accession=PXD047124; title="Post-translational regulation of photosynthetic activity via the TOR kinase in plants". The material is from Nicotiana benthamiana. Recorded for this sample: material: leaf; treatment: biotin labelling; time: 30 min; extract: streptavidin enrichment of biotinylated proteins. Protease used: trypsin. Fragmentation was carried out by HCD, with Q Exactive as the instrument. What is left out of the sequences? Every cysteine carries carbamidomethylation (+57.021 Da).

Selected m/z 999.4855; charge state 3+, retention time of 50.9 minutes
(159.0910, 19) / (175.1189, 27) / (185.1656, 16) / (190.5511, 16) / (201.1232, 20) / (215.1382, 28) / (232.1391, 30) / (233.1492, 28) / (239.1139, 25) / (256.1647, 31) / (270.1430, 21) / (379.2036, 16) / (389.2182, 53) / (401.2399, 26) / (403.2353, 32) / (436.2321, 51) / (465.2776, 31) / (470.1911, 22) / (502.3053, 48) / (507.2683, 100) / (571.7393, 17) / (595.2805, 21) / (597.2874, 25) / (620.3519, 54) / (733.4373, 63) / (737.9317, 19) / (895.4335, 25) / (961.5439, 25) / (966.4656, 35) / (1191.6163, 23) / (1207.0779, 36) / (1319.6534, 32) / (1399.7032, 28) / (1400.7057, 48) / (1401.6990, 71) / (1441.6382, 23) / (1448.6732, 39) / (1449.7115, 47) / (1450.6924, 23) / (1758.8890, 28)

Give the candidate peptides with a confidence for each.
IAAFVPNDGCLNYIEENDEVLIAGFGR
Match confidence: confident, 99%
Alternatives: none found

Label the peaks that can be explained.
175.1189	y1
232.1391	y2
379.2036	y3
436.2321	y4
507.2683	y5
620.3519	y6
733.4373	y7
961.5439	y9
1319.6534	y12
1448.6732	y13
256.1647	b3
403.2353	b4
502.3053	b5
389.2182	AAFV internal

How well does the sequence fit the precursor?
Theoretical m/z = 999.4868, thus error = -1.3 ppm.

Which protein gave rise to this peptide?
40S ribosomal protein S23 (LOC104223004, A0A1U7W217, Nicotiana sylvestris), residues 80 to 106 (not unique: other genes encoding it, 1).